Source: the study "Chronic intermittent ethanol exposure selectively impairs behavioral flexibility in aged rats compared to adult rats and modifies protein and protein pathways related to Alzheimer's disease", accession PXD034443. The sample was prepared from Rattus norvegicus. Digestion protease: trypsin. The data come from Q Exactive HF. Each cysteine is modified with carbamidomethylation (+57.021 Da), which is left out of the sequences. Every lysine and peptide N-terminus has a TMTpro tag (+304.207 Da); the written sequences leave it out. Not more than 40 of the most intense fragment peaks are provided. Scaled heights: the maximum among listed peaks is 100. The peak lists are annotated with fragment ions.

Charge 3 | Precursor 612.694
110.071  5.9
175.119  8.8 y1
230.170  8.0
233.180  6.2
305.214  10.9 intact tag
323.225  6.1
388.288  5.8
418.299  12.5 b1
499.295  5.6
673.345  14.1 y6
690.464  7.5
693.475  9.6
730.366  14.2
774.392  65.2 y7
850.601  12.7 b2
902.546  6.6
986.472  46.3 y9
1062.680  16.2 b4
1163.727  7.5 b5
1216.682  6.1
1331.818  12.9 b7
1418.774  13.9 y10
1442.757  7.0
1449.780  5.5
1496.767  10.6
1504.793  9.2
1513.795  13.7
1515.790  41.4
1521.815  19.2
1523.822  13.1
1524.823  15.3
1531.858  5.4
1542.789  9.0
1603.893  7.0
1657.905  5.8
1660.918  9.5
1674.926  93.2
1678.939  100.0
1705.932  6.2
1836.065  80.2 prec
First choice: LKPDTPALCGR
Conf.: 99%
Competing matches: none found
Monoisotopic mass: 1835.0584 Da
Cleavages seen: 6 of 10
Protein match: Zinc finger FYVE domain-containing protein (Zfyve9, A6JYW0)
Precursor neutral mass: 1835.060 Da